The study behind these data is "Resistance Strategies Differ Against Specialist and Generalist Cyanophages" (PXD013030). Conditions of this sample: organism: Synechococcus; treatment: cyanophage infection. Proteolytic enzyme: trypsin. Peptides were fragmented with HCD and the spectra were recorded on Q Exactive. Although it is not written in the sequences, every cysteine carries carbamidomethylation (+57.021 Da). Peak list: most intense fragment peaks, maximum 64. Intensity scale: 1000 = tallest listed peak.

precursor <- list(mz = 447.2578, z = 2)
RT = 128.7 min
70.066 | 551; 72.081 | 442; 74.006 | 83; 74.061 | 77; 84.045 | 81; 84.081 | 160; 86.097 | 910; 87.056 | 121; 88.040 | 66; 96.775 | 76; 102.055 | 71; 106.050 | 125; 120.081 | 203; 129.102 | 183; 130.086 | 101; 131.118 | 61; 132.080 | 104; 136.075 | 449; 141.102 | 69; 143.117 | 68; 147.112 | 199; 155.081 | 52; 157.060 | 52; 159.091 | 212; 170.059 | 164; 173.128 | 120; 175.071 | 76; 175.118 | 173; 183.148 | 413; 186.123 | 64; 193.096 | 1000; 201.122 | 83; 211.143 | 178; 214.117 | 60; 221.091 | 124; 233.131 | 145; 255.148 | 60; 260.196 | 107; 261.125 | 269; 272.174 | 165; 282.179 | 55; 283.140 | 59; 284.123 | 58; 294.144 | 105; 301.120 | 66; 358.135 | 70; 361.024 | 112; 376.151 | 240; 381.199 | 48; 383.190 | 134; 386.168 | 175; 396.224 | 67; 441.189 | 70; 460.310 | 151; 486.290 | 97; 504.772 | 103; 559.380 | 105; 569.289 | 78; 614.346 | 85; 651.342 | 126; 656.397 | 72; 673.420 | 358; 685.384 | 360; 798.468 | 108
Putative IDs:
1. GYNVSILK, probability 0.99
Mods: none
Elemental formula: C41H68N10O12
Calculated monoisotopic mass: 892.5018 Da
Matched intensity: 42%
Cleavages seen: 5 of 7
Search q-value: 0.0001
Order taken from the database: G1-Y2, S5-I6
Fragment annotation:
72.081,Imm-V
84.081,Imm-K-NH3
86.097,Imm-L/I
87.056,Imm-N
129.102,y1-H2O
130.086,y1-NH3
136.075,Imm-Y
147.112,y1
193.096,a2
221.091,b2
260.196,y2
460.310,y4
559.380,y5
656.397,y6-NH3
673.420,y6